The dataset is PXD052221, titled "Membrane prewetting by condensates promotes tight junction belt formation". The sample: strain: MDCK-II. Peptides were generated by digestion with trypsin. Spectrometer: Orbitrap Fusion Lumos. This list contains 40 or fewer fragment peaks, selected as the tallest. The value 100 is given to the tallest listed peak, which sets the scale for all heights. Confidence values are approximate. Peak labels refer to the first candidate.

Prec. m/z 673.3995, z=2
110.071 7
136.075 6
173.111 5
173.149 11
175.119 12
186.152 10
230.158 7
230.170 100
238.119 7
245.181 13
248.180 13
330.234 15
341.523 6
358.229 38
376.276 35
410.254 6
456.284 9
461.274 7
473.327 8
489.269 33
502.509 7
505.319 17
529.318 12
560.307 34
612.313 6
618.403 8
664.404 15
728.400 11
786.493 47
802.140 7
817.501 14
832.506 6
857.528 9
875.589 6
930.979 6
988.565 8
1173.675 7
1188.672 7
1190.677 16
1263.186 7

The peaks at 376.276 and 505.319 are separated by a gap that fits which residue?
The spacing of 129.043 matches glutamate (E), whose residue mass is 129.043.

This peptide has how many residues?
A total of 8 residues.

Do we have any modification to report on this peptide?
Yes, it carries a TMT 6/10/11-plex tag on the N-terminus and a TMT 6/10/11-plex tag on K8.

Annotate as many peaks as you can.
whole tag (230.170), a1 (330.234), b1 (358.229), y1 (376.276), a2 (461.274), b2 (489.269), y2 (505.319), b3 (560.307), y3 (618.403), b5 (728.400), y5 (786.493), y6 (857.528), y7 (988.565)

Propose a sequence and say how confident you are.
[TMT6plex]-QMAPAIEK[TMT6plex] (prob. 99%)

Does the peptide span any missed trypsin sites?
No, none.

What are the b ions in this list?
b1, b2, b3 and b5.

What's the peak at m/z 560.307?
Peak at m/z 560.307, assigned b3: the first 3 residues (QMA), charge 1+.